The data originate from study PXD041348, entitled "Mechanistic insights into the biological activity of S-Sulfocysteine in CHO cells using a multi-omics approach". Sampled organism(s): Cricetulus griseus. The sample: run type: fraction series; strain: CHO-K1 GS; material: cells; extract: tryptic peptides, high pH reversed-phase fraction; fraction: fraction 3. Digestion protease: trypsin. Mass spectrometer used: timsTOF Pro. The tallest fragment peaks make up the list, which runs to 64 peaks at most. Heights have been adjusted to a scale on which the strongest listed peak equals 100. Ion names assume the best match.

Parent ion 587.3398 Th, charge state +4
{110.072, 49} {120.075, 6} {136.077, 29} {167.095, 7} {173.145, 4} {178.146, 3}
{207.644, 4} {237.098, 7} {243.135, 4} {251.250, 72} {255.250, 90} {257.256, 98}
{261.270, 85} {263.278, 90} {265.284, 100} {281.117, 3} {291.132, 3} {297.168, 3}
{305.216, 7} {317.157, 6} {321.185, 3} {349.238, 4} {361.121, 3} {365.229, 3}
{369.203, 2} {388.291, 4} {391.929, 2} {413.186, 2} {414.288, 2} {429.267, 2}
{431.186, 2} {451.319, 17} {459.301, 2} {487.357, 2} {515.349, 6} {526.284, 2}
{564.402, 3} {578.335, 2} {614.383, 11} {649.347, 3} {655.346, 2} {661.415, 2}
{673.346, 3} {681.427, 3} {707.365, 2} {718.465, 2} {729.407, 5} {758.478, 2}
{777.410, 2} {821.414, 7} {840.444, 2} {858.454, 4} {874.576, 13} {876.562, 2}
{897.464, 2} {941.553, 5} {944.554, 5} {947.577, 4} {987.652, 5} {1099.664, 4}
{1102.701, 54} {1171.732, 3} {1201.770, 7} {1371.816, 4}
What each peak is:
451.32	y1
614.38	y2
729.41	y3
858.45	y4
874.58	b2
987.65	b3
1102.70	b4
1201.77	b5
578.34	b10^3+
840.44	y4-18
1371.82	b7-18
110.07	imm H
136.08	imm Y
305.22	tag ion
Matches:
- [TMTpro]-HK[TMTpro]LDVTSVEDYK[TMTpro] 99%
Mods: a TMTpro tag on the N-terminus, a TMTpro tag on K2 and a TMTpro tag on K12
Molecular formula: C87[13C]21H175N19[15N]6O31
Calculated monoisotopic mass: 2345.3412 Da
Mass error: -4.7 ppm
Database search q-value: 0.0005
Protein: T-complex protein 1 subunit epsilon (Cct5, G3H7K5)
Location: 264-275
Precursor neutral mass: 2345.330 Da